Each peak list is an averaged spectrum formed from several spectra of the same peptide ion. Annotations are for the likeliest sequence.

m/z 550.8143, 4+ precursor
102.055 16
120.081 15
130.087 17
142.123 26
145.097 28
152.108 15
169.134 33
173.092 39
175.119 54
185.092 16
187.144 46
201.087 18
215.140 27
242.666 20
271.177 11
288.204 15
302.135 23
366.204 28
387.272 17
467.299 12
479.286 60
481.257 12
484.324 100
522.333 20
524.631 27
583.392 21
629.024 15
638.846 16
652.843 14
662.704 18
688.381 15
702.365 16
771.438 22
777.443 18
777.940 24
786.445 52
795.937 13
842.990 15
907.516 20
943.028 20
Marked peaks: 102.055 (imm(E)), 145.097 (int(TA-CO)), 173.092 (int(TA)), 175.119 (y1), 187.144 (a2), 201.087 (int(AE)), 215.140 (b2), 242.666 (y4^2), 271.177 (y2-NH3), 288.204 (y2), 302.135 (int(TAE)), 387.272 (y3), 467.299 (y4-NH3), 484.324 (y4), 583.392 (y5), 777.443 (y15-H2O^2), 777.940 (y15-NH3^2), 786.445 (y15^2), 842.990 (y16^2), 907.516 (y17^2), 943.028 (y18^2)
Putative peptide: LTTAELPVIASLGIAEVPVIR and a potassium ion in place of a proton (+37.956 Da), position not fixed by the fragments (confident, 99%)
Protein match: Molybdopterin molybdenumtransferase (moeA, P12281); Protein positions: 156-176; Taxon: Escherichia coli

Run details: The sample was prepared from Escherichia coli. These are HCD spectra.